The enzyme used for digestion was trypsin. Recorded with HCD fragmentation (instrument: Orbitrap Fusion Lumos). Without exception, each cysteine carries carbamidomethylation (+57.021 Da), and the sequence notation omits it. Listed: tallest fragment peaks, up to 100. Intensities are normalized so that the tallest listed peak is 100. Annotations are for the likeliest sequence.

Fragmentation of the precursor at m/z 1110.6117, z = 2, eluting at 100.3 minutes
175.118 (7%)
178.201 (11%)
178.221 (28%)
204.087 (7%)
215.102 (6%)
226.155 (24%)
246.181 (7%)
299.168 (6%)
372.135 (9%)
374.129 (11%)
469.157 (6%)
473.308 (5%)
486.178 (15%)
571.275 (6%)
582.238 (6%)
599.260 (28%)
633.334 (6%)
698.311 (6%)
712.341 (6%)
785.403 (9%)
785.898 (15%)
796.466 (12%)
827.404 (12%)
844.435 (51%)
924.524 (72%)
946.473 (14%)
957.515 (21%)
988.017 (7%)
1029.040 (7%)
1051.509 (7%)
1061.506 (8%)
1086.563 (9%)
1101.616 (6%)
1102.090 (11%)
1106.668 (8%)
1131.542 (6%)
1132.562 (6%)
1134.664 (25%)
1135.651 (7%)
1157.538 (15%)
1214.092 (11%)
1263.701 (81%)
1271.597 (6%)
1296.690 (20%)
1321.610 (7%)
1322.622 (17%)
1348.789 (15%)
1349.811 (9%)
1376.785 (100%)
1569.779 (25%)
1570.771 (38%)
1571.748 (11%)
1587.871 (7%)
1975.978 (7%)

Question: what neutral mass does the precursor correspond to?
The expression (m/z − 1.00728) × 2 evaluates to 2219.209 Da.

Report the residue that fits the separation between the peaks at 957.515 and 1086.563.
Delta = 129.048; match: glutamate (E) (residue mass 129.043).

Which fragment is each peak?
246.18: y2, 473.31: y4, 633.33: y5, 844.44: y7, 957.52: y8, 1086.56: y9, 1296.69: y11, 299.17: b3, 796.47: b7, 924.52: b8, 1134.66: b10, 1263.70: b11, 1376.79: b12, 1587.87: b14, 988.02: b17^2, 827.40: y7-NH3, 1029.04: b18-NH3^2, 1106.67: a10, 1348.79: a12, 1101.62: prec-H2O^2, 1102.09: prec-NH3^2, 372.14: int. PNC, 486.18: int. PNCN, 599.26: int. PNCNL

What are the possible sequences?
LNALREVQPIELPNCNLVK
Estimated confidence: confident
Alternative assignments: none in contention